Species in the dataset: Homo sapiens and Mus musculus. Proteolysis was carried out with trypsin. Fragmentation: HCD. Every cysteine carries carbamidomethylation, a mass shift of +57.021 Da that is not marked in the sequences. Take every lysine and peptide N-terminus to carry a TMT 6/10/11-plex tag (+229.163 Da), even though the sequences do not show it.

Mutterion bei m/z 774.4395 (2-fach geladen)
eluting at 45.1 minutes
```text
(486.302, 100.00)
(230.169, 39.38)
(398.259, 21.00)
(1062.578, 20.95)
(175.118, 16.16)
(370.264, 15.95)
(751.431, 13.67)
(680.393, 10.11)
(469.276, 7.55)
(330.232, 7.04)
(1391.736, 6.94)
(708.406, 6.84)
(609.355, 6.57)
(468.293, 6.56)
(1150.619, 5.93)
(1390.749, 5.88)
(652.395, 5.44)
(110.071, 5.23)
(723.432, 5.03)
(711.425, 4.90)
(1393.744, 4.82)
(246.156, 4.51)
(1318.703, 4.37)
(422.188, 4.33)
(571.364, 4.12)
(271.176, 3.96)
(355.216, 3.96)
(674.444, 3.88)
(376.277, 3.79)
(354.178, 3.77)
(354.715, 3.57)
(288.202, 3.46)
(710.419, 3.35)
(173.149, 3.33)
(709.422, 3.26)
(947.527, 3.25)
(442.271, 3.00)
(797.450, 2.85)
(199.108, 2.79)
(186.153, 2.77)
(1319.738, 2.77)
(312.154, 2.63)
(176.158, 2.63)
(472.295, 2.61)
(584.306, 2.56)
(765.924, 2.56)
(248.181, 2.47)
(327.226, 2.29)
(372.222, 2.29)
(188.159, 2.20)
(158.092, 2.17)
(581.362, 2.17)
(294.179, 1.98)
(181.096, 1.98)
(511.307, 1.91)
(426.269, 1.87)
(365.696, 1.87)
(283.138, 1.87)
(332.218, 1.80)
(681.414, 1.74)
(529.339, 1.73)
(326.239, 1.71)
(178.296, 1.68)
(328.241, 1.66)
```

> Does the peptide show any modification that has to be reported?
No modification to report.

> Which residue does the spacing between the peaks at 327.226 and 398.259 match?
gap=71.033; residue=alanine (A); residue mass=71.037

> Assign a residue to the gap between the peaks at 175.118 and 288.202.
The gap is 113.084, which matches leucine or isoleucine (L/I), residue mass 113.084.

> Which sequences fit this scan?
PAPNAAPVDPTLR
Reliability: confident
Competing matches: -

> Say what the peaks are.
y4 486.302 | intact tag 230.169 | b2 398.259 | b9 1062.578 | y1 175.118 | a2 370.264 | b6 751.431 | b5 680.393 | y4-NH3 469.276 | b4 609.355 | y4-H2O 468.293 | y11 1150.619 | a5 652.395 | a6 723.432 | y2-NH3 271.176 | APNA internal 354.178 | y2 288.202 | y7 797.450 | PT internal 199.108 | PVD internal 312.154 | y5-NH3 584.306 | precursor-NH3 2+ 765.924 | b1 327.226 | y3-NH3 372.222 | y1-NH3 158.092 | a4 581.362 | PT-H2O internal 181.096 | APN internal 283.138

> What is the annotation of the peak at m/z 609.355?
The ion observed at m/z 609.355 is b4. It represents the first 4 residues (PAPN), charge 1+.

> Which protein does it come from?
Parafibromin (CDC73, Q6P1J9, Homo sapiens), residues 269 to 281.